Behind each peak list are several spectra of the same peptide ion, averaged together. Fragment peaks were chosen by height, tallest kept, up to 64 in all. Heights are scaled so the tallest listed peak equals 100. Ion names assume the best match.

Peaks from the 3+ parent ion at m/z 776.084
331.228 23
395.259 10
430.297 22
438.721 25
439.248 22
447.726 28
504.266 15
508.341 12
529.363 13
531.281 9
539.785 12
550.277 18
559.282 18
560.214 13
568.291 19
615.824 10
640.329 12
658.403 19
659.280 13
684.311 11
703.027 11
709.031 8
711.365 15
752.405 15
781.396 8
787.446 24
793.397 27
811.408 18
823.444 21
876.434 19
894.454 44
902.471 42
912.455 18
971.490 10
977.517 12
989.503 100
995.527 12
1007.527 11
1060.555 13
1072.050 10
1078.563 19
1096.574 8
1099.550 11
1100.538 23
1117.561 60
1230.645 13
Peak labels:
331.228 y3+
430.297 y4+
529.363 y5+
658.403 y6+
787.446 y7+
902.471 y8+
989.503 y9+
1117.561 y10+
559.282 y10++
1230.645 y11+
615.824 y11++
395.259 b4+
508.341 b5+
752.405 b7+
823.444 b8+
995.527 b10+
1096.574 b11+
971.490 y9-H2O+
1099.550 y10-H2O+
1100.538 y10-NH3+
550.277 y10-H2O++
977.517 b10-H2O+
1078.563 b11-H2O+
439.248 int. PILD
568.291 int. PILDE
Top candidate: LAPILDEAATTLQSDEEVVIAK [0.99]
Molecular formula: C102H172N24O37
Explained intensity: 62%
Bond coverage: 14 of 21
Protein: Protein disulfide-isomerase (PDI, P52588)
Organism: Zea mays
Residues whose order the peaks leave open: L1-I4, D6-E7, A9-T10, I20-K22

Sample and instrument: The sample under study is from Zea mays. Fragmentation type: CID.